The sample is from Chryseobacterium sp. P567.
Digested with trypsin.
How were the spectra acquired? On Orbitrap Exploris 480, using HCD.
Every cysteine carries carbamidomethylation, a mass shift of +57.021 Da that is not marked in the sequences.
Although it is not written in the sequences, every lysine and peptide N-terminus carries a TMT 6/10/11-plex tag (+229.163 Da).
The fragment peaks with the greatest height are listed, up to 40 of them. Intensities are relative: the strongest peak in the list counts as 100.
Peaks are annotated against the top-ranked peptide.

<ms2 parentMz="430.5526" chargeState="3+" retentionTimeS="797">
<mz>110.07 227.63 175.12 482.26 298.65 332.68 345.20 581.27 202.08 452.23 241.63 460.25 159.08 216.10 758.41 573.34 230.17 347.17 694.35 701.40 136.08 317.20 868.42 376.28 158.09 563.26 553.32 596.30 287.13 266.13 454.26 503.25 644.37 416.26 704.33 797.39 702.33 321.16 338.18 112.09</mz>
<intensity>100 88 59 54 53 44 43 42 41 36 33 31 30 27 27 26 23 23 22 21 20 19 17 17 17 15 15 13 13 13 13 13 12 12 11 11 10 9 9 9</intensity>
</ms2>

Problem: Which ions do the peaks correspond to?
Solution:
175.12 y1
338.18 y2
452.23 y3
581.27 y4
694.35 y5
345.20 b1
482.26 b2
241.63 b2²⁺
596.30 b3
298.65 b3²⁺
158.09 y1-NH3
321.16 y2-NH3
563.26 y4-H2O
454.26 a2
110.07 H immonium
112.09 R-NH3 immonium
136.08 Y immonium
230.17 tag ion

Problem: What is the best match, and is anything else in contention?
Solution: DHNLENYR (prob. 99%)